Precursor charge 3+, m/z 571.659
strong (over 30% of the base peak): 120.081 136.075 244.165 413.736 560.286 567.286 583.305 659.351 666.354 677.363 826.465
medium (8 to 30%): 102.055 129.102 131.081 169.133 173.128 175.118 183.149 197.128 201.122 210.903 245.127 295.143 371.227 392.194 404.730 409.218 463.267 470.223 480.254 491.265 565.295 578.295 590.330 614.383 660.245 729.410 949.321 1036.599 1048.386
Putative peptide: VPFFVSPLPDEKLPK
Certainty: 99%
Alternative assignments: none found
Molecular formula: C84H129N17O21
Calculated mass: 1711.9549 Da
Explained intensity: 62%
Backbone bonds with an ion: 8 of 14
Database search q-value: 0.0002
Source protein: Tripeptidyl-peptidase 2 (LOC116291795, A0A6P8HGB2)
Protein positions: 947-961
Neutral mass: 1711.955 Da
Residues the ladder does not order: V1-P2, P7-L8, E11-L13, P14-K15
Marked peaks:
m/z 102.055: immonium E
m/z 120.081: immonium F
m/z 129.102: y1-H2O
m/z 169.133: a2
m/z 197.128: b2
m/z 244.165: y2
m/z 245.127: int. PF
m/z 295.143: int. FF
m/z 371.227: int. EKL
m/z 392.194: int. PFF
m/z 404.730: y7-H2O^2
m/z 413.736: y7^2
m/z 463.267: a4
m/z 470.223: int. PDEK
m/z 491.265: b4
m/z 578.295: int. PFFVS
m/z 583.305: int. PDEKL
m/z 590.330: b5
m/z 614.383: y5
m/z 659.351: b6-H2O
m/z 677.363: b6
m/z 729.410: y6
m/z 826.465: y7
m/z 1036.599: y9

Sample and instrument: Sampled organism(s): Actinia fragacea. Recorded for this sample: material: nematocysts; extract: SDT buffer protein extract, trypsin digest. Protein cleavage by trypsin. Acquired on Q Exactive HF.